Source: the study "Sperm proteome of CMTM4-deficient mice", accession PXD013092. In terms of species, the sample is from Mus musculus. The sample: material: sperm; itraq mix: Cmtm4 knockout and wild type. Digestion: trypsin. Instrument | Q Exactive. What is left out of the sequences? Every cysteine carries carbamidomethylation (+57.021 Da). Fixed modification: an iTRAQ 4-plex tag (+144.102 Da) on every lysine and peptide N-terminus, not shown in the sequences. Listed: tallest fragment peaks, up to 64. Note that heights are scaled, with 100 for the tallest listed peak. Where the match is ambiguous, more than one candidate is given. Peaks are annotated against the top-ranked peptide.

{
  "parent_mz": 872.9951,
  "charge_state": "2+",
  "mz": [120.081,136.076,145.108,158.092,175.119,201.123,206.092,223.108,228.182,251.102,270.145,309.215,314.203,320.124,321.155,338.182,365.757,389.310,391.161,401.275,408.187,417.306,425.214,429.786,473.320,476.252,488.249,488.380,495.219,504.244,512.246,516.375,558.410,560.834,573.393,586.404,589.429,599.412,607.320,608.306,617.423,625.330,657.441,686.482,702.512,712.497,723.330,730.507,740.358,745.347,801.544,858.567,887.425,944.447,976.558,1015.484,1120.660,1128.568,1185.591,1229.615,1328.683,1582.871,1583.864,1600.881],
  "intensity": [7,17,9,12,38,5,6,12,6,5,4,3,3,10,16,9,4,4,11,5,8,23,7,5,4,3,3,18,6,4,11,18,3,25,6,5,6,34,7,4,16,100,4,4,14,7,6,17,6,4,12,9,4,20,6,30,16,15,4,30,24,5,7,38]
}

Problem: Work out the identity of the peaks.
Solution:
m/z 120.08: F immonium
m/z 136.08: Y immonium
m/z 145.11: intact tag
m/z 158.09: y1-NH3
m/z 175.12: y1
m/z 201.12: int(VT)
m/z 223.11: int(SY-CO)
m/z 251.10: int(SY)
m/z 320.12: int(GFD)
m/z 321.16: y2-NH3
m/z 338.18: y2
m/z 389.31: a1
m/z 391.16: int(AGFD)
m/z 408.19: y3-NH3
m/z 417.31: b1
m/z 425.21: y3
m/z 429.79: b6++
m/z 488.38: a2
m/z 495.22: y4-NH3
m/z 512.25: y4
m/z 516.38: b2
m/z 560.83: b8++
m/z 589.43: a3
m/z 599.41: b3-H2O
m/z 607.32: y5-H2O
m/z 608.31: y5-NH3
m/z 617.42: b3
m/z 625.33: y5
m/z 702.51: a4
m/z 712.50: b4-H2O
m/z 723.33: y6-NH3
m/z 730.51: b4
m/z 740.36: y6
m/z 801.54: b5
m/z 858.57: b6
m/z 887.43: y7
m/z 944.45: y8
m/z 1015.48: y9
m/z 1120.66: b8
m/z 1128.57: y10
m/z 1229.62: y11
m/z 1328.68: y12

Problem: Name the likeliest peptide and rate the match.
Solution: KVTIAGFDLSSYR (99%)

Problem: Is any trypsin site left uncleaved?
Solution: 1 found, after K1.

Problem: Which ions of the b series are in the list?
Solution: b1, b2, b3, b4, b5, b6 and b8.

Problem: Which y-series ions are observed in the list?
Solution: y1, y2, y3, y4, y5, y6, y7, y8, y9, y10, y11 and y12.

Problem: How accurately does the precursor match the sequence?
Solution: That is an error of -0.4 ppm, since the calculated m/z is 872.9954.